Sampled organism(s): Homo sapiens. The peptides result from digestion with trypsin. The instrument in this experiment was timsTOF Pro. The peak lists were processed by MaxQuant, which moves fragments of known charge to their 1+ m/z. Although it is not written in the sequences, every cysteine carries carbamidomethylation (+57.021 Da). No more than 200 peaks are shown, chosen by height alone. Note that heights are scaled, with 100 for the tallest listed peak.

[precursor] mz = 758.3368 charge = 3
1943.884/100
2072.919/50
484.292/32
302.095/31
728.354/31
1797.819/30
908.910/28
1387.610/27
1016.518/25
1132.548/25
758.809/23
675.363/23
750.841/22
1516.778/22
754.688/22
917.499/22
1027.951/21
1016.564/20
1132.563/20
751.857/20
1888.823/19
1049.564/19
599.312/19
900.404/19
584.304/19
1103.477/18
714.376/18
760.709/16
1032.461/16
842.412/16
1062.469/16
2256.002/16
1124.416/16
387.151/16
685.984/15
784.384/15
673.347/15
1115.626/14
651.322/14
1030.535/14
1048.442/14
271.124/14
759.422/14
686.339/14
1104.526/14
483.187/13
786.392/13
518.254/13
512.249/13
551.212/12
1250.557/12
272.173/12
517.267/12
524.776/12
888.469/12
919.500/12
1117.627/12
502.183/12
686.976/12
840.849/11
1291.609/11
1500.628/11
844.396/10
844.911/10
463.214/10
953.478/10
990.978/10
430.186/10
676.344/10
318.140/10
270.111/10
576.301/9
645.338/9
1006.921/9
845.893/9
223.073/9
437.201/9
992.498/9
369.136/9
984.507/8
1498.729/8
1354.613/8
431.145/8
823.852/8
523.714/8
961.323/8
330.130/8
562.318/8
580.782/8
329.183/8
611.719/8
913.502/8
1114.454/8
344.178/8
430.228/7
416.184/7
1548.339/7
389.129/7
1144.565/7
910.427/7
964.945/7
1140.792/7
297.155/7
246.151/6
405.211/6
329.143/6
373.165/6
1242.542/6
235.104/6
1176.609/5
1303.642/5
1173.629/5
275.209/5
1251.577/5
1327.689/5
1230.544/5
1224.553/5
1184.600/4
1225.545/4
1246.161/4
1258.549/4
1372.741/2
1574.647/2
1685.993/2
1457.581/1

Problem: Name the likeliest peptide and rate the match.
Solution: EAEGAEWLHFASCGEDHTVK
Probability correct: 99%

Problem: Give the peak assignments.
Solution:
484.292 → y4+
599.312 → y5+
728.354 → y6+
1032.461 → y9+
1103.477 → y10+
1250.557 → y11+
1387.610 → y12+
750.841 → y13++
1943.884 → y17+
2072.919 → y18+
330.130 → b3+
387.151 → b4+
1797.819 → y15-H2O+
1027.951 → y18-H2O++
369.136 → b4-H2O+
483.187 → int(EDHT)

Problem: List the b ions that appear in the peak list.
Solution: b3 and b4.

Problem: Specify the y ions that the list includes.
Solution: y4, y5, y6, y9, y10, y11, y12, y13, y17 and y18.

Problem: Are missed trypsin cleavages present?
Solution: Zero.